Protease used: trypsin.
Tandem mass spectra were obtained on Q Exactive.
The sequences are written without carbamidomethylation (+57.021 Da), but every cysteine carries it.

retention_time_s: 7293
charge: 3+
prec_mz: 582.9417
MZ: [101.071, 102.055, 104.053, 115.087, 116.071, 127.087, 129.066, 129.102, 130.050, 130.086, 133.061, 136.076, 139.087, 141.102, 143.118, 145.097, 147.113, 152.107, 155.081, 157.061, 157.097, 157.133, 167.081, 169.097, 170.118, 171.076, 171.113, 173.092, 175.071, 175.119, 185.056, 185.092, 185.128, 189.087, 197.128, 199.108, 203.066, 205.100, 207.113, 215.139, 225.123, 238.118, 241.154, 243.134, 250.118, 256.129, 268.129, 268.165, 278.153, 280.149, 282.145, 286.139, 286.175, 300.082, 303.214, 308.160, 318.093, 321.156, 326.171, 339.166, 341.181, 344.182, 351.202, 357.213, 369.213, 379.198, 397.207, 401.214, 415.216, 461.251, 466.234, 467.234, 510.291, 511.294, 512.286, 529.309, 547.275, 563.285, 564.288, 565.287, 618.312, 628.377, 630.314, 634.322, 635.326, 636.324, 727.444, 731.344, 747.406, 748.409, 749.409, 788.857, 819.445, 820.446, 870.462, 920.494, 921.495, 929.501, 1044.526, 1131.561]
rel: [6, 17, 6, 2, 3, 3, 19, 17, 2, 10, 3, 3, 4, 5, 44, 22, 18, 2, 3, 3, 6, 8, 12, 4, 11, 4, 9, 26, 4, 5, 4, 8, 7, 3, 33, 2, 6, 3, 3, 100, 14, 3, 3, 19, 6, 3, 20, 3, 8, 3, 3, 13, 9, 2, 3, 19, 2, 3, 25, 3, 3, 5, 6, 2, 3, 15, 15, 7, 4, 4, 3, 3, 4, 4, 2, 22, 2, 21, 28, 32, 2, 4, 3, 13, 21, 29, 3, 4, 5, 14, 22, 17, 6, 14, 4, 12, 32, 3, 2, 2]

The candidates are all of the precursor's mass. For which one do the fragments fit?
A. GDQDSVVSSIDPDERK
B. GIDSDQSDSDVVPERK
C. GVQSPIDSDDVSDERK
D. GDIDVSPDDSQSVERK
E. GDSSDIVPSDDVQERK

It's B: GIDSDQSDSDVVPERK. The number of matched b and y ions is 3 for A, 13 for B, 5 for C, 4 for D and 2 for E.

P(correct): 99%
Fragment assignments: 147.11 is y1, 303.21 is y2, 529.31 is y4, 628.38 is y5, 727.44 is y6, 929.50 is y8, 1044.53 is y9, 1131.56 is y10, 630.31 is y11^2+, 731.34 is y13^2+, 788.86 is y14^2+, 171.11 is b2, 286.14 is b3, 129.10 is y1-H2O, 130.09 is y1-NH3, 511.29 is y4-H2O, 512.29 is y4-NH3, 268.13 is b3-H2O, 143.12 is a2, 101.07 is immonium Q, 102.06 is immonium E